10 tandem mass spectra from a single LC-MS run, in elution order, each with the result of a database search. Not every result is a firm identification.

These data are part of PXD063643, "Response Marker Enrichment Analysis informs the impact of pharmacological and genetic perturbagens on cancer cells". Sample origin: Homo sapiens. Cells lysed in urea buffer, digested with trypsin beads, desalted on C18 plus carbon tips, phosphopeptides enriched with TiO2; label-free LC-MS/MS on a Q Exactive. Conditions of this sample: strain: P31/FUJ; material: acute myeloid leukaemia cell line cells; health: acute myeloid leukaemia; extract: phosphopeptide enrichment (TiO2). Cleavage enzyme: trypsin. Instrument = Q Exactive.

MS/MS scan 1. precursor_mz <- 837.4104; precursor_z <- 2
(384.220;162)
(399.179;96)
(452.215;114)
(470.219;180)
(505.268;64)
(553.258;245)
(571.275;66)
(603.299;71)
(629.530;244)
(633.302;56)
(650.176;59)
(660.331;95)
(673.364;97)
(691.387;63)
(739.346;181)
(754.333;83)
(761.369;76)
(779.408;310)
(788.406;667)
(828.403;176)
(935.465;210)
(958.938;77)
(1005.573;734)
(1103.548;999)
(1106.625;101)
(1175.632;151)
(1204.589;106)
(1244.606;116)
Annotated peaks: 384.22 [y4-98]; 452.22 [b5-18]; 470.22 [b5]; 553.26 [b6-18]; 571.28 [b6]; 739.35 [y6]; 828.40 [parent-18^2]; 935.47 [b10]; 1005.57 [y10-98]; 1103.55 [y10]; 1106.63 [y11-98]; 1204.59 [y11]
Candidate: PAETATPAPVEKS[Phospho]PAK [90%]
PTMs: phosphorylation on S13; Calculated mass: 1672.8073 Da; Share of listed intensity explained: 58%; Protein: Histone H1.5 (H1-5, P16401); Location: 6-21; Precursor neutral mass: 1672.806 Da

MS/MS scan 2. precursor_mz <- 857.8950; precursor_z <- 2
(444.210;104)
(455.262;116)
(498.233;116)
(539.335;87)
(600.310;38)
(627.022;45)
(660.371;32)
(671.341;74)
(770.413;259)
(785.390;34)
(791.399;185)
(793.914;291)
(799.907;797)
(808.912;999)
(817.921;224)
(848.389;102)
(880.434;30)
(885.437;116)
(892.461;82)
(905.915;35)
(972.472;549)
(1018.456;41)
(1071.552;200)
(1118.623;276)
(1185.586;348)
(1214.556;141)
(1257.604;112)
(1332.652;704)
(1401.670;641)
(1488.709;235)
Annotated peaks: 444.21 [y5]; 600.31 [y6]; 671.34 [y7]; 770.41 [y8]; 808.91 [parent-98^2]; 885.44 [y9]; 972.47 [y10]; 1071.55 [y11]; 1185.59 [y12]; 1332.65 [y13]; 1401.67 [y14-98]; 1488.71 [y15-98]
Candidate: KSS[Phospho]FNVSDVARPEAAG [70%]; KS[Phospho]SFNVSDVARPEAAG [25%]
The fragments leave the site open.
Protein: Rho GTPase-activating protein 45 (ARHGAP45, Q92619); Location: 576-591; Precursor neutral mass: 1713.775 Da

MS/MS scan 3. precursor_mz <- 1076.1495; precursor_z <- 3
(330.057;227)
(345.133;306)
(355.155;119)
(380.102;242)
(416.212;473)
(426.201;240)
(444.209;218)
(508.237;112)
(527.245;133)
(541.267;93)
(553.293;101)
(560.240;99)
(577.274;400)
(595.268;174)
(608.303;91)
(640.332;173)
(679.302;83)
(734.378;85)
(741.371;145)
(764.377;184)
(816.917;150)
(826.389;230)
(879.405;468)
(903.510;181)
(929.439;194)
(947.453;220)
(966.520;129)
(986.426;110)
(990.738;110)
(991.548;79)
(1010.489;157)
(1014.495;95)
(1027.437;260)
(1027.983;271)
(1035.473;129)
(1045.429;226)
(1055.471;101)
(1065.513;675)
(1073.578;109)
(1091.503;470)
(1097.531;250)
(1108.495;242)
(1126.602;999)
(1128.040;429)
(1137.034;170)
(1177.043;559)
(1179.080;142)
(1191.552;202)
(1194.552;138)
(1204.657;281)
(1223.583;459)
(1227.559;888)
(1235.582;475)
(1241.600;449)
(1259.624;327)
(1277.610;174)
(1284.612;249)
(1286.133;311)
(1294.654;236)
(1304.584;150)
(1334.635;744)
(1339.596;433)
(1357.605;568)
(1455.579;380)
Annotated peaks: 764.38 [y7]; 879.41 [y8]; 903.51 [b8]; 1065.51 [y10]; 1073.58 [b10-18]; 1194.55 [y11]; 1204.66 [b11]; 1304.58 [y12-18]
Candidate: RLFSGTQISTIAES[Phospho]EDSQESVDSVTDSQK isolated at M+2 [20%]; RLFSGTQIS[Phospho]TIAESEDSQESVDSVTDSQK isolated at M+2 [15%]; RLFSGTQISTIAESEDS[Phospho]QESVDSVTDSQK isolated at M+2 [10%]; RLFSGTQIST[Phospho]IAESEDSQESVDSVTDSQK isolated at M+2 [5%]
The fragments leave the site open.
Precursor neutral mass: 3225.427 Da (M+2 peak)

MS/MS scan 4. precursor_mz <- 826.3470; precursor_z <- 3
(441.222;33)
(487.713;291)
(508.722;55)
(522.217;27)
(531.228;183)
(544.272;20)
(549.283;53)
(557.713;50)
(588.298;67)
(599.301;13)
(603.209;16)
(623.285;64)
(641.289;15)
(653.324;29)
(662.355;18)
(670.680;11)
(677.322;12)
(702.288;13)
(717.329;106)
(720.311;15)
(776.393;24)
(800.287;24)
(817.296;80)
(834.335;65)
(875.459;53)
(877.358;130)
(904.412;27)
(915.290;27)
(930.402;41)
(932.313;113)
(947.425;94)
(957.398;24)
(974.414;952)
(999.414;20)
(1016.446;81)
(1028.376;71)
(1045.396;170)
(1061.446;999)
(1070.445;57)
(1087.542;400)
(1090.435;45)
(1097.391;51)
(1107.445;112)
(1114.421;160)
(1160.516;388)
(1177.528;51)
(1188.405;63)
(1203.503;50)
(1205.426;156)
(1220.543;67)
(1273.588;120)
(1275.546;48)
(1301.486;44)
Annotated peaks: 508.72 [y10-98^2]; 557.71 [y10^2]; 717.33 [b6]; 1016.45 [y10-98]; 1097.39 [y10-17]; 1114.42 [y10]; 1275.55 [b11]
Candidate: EEKKDSNELSDSAGEEDS[Phospho]ADLK isolated at M+1 [25%]
Precursor neutral mass: 2476.019 Da (M+1 peak)

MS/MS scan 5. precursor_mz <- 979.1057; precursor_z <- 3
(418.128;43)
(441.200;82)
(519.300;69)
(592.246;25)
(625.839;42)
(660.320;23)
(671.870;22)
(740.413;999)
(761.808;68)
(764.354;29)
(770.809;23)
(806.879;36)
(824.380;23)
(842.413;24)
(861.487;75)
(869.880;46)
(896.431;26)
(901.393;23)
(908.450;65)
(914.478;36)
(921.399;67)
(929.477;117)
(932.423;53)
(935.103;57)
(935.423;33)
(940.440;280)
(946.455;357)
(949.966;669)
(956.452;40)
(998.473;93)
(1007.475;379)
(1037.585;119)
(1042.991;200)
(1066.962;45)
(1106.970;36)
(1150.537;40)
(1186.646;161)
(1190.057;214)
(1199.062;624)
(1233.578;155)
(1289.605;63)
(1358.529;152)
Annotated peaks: 671.87 [y11^2]; 740.41 [y12^2]; 824.38 [b8-18]; 842.41 [b8]; 861.49 [y7]; 946.46 [parent-98^3]; 998.47 [y17-98^2]; 1186.65 [y10]; 1190.06 [y21-98^2]; 1233.58 [y22-98^2]; 1358.53 [b13-98]
Candidate: DKQSPSQAN[Deamidated]GC[Carbamidomethyl]S[Phospho]DHRPIDILEMLSR [65%]
Precursor neutral mass: 2934.295 Da

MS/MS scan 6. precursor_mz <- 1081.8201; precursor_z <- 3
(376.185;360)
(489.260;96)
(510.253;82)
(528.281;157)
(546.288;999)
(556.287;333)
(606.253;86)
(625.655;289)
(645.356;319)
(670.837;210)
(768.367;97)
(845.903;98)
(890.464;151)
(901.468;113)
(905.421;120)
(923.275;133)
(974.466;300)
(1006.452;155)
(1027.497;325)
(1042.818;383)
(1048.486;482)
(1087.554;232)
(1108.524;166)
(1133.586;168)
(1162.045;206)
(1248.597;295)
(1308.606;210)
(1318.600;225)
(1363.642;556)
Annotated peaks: 376.19 [y3]; 489.26 [y4]; 528.28 [y5-18]; 546.29 [y5]; 556.29 [b5]; 645.36 [y6]; 974.47 [b9]; 1048.49 [parent-98^3]; 1087.55 [b10]; 1133.59 [y12]; 1248.60 [y13]; 1363.64 [y14]
Candidate: FSLAHSM[Oxidation]LAISGHLDS[Phospho]DDDSGSGSLVGIDNK isolated at M+2 [45%]; FSLAHSM[Oxidation]LAIS[Phospho]GHLDSDDDSGSGSLVGIDNK isolated at M+2 [40%]
The fragments leave the site open.
Protein: TSC22 domain family protein 4 (TSC22D4, Q9Y3Q8); Location: 291-321; Precursor neutral mass: 3242.438 Da (M+2 peak)

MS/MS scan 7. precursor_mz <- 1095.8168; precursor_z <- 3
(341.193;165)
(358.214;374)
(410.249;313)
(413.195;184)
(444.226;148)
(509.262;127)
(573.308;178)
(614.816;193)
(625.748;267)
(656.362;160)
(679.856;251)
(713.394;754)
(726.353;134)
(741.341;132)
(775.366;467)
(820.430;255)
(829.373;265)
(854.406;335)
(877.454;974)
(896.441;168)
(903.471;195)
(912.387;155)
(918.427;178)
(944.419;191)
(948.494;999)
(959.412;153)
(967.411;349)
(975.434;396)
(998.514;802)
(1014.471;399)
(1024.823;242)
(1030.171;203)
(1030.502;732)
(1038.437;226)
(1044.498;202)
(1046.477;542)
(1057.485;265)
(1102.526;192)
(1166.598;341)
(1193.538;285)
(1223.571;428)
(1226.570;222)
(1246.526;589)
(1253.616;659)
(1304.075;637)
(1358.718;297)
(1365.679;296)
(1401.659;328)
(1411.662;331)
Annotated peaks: 358.21 [y3]; 410.25 [b4-98]; 509.26 [b9-98^2]; 573.31 [b5-98]; 679.86 [b12-98^2]; 775.37 [b7-98]; 820.43 [y7-98]; 854.41 [b15-98^2]; 877.45 [y8-98]; 903.47 [b8-98]; 918.43 [y7]; 948.49 [y9-98]; 967.41 [b16^2]; 975.43 [y8]; 1046.48 [y9]; 1166.60 [y11-98]; 1193.54 [y10]; 1253.62 [y12-98]; 1358.72 [b12-98]
Candidate: ARLS[Phospho]YSDKNLIDSM[Oxidation]DQSAFAGFS[Phospho]FVNPK isolated at M+1 [85%]; ARLSYS[Phospho]DKNLIDSM[Oxidation]DQSAFAGFS[Phospho]FVNPK isolated at M+1 [15%]
The fragments leave the site open.
PTMs: phosphorylation on S4, oxidation on M14 and phosphorylation on S23; Calculated mass: 3283.4298 Da; Share of listed intensity explained: 45%; Protein: Protein kinase C delta type (PRKCD, Q05655); Location: 642-669; Precursor neutral mass: 3284.429 Da (M+1 peak)

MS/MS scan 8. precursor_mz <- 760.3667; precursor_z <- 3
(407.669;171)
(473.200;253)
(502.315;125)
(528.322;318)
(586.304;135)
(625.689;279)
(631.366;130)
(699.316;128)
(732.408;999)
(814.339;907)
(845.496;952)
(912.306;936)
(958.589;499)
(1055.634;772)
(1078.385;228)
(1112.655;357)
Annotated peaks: 528.32 [y9^2]; 631.37 [y5]; 699.32 [b7-98]; 732.41 [y6]; 814.34 [b8-98]; 845.50 [y7]; 912.31 [b8]; 958.59 [y8]; 1055.63 [y9]; 1078.39 [b10-18]; 1112.66 [y10]
Candidate: PGSYS[Phospho]PQDPSAGPLLTEELIK [75%]; PGS[Phospho]YSPQDPSAGPLLTEELIK [15%]
The fragments leave the site open.
Protein: Regulation of nuclear pre-mRNA domain-containing protein 1B (RPRD1B, Q9NQG5); Location: 162-182; Precursor neutral mass: 2278.078 Da

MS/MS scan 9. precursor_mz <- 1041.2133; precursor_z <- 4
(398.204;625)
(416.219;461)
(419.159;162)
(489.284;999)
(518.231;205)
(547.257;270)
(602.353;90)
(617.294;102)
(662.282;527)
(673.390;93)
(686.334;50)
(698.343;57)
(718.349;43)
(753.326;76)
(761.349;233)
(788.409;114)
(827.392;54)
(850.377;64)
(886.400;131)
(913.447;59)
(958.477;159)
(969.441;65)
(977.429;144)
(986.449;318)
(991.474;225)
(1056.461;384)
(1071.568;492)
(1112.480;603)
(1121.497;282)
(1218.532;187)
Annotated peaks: 602.35 [y6]; 673.39 [y7]; 698.34 [b5]; 788.41 [y8]; 827.39 [b6]; 886.40 [b14^2]; 958.48 [y10-98]; 977.43 [b16-18^2]; 986.45 [b16^2]; 1056.46 [b8]; 1071.57 [y11-98]; 1121.50 [b19-98^2]
Candidate: FHINWEDNTEKLEDAES[Phospho]SNPNLQSLLS[Phospho]TDALPSASK isolated at M+1 [25%]; FHINWEDNTEKLEDAES[Phospho]SNPNLQSLLST[Phospho]DALPSASK isolated at M+1 [20%]; FHINWEDNTEKLEDAESS[Phospho]NPNLQSLLS[Phospho]TDALPSASK isolated at M+1 [15%]; FHINWEDNTEKLEDAESS[Phospho]NPNLQSLLST[Phospho]DALPSASK isolated at M+1 [10%]
The fragments leave the site open.
Precursor neutral mass: 4160.824 Da (M+1 peak)

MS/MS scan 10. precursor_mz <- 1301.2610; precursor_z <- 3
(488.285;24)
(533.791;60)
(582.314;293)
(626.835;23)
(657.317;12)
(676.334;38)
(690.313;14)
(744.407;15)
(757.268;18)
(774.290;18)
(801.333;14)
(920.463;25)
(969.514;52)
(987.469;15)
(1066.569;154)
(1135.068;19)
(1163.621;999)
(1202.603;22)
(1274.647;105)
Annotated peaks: 488.29 [y4]; 533.79 [y9^2]; 582.31 [y10^2]; 744.41 [y6]; 757.27 [b7-17]; 774.29 [b7]; 969.51 [y8]; 1066.57 [y9]; 1163.62 [y10]; 1274.65 [y11-17]
Candidate: SVNEDDNPPS[Phospho]PIGGDM[Oxidation]MDSLISQLQPPPQQQPFPK isolated at M+2 [30%]; SVNEDDNPPSPIGGDM[Oxidation]MDSLIS[Phospho]QLQPPPQQQPFPK isolated at M+2 [15%]; SVNEDDNPPSPIGGDMM[Oxidation]DS[Phospho]LISQLQPPPQQQPFPK isolated at M+2 [10%]; SVNEDDNPPSPIGGDM[Oxidation]MDS[Phospho]LISQLQPPPQQQPFPK isolated at M+2 [10%]
The fragments leave the site open.
Precursor neutral mass: 3900.761 Da (M+2 peak)